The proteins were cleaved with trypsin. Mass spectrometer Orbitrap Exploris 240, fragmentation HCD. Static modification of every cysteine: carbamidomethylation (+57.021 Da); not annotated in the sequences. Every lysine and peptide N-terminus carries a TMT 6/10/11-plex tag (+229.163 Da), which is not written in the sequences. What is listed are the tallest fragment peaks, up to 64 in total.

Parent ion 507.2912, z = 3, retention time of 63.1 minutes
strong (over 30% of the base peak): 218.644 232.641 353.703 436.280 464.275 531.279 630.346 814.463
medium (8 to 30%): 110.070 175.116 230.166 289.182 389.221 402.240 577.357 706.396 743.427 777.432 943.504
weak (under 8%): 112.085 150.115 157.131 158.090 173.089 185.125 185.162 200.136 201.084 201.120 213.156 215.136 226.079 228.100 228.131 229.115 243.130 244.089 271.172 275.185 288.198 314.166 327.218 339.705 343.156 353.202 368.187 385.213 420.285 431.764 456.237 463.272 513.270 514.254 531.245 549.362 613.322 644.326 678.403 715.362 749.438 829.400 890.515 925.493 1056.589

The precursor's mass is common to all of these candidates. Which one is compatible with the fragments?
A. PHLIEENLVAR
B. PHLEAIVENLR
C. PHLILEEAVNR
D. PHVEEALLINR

B, which is PHLEAIVENLR.

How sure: very strong
Marked peaks:
ion	m/z
Imm-H	110.070
Imm-R-17	112.085
internal AI-28	157.131
y1-17	158.090
internal EA-28	173.089
y1	175.116
internal AI	185.125
internal IV-28	185.162
internal NL-28	200.136
internal EA	201.084
internal VE-28	201.120
internal IV	213.156
internal LE-28	215.136
internal EN-18	226.079
internal NL	228.131
internal VE	229.115
intact tag	230.166
b2^2	232.641
internal LE	243.130
internal EN	244.089
y2-17	271.172
y2	288.198
b3^2	289.182
internal LEA	314.166
b1	327.218
internal VEN	343.156
b4^2	353.703
y3-17	385.213
b5^2	389.221
y3	402.240
a2	436.280
internal IVEN	456.237
b2	464.275
y4-18	513.270
y4-17	514.254
y4	531.279
a3	549.362
b3	577.357
y5-17	613.322
y5	630.346
a4	678.403
b4	706.396
y6	743.427
a5	749.438
b5	777.432
y7	814.463
b6	890.515
y8-18	925.493
y8	943.504
y9	1056.589